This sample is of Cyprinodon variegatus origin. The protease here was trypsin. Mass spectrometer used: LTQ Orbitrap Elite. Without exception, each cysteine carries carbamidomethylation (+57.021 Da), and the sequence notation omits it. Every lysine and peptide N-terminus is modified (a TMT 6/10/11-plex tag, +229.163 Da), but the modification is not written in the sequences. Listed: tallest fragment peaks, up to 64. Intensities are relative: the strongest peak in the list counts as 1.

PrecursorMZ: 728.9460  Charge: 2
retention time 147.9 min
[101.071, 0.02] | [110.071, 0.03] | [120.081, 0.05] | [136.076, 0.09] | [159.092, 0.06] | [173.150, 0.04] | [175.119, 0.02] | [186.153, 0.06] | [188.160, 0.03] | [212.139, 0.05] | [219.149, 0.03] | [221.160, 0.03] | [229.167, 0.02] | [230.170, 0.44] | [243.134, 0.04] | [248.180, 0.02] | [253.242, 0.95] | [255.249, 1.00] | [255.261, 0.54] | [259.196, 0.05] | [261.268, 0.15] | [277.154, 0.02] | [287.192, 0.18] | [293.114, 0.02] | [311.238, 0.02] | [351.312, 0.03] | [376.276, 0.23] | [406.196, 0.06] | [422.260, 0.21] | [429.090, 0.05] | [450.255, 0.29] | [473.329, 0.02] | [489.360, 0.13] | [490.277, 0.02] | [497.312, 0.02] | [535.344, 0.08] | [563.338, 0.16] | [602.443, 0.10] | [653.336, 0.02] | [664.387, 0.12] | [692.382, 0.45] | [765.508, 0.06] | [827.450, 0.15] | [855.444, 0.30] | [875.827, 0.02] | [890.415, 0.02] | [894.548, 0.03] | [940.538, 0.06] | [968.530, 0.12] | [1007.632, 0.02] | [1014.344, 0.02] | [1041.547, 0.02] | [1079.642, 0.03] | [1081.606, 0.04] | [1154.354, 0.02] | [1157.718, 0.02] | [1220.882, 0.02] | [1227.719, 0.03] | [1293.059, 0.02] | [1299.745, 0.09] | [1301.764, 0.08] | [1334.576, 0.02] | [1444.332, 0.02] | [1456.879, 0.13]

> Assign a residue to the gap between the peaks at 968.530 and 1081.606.
Taking the difference yields 113.076, in agreement with leucine or isoleucine (L/I), residue mass 113.084.

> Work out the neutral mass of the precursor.
1455.877 Da. Working: subtract the proton mass 1.00728 from the m/z, then multiply by 2.

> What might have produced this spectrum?
#1 GYLEYLIK, 99%

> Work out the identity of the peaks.
692.382 b4 | 230.170 cleaved tag | 855.444 b5 | 450.255 b2 | 376.276 y1 | 422.260 a2 | 287.192 b1 | 563.338 b3 | 827.450 a5 | 489.360 y2 | 1456.879 parent | 968.530 b6 | 664.387 a4 | 602.443 y3 | 136.076 imm. Y | 535.344 a3 | 765.508 y4 | 940.538 a6 | 406.196 internal-YLE | 259.196 a1 | 1081.606 b7 | 894.548 y5 | 1007.632 y6

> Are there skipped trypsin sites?
Count: 0.

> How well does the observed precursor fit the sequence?
+2.2 ppm, based on a calculated m/z of 728.9444.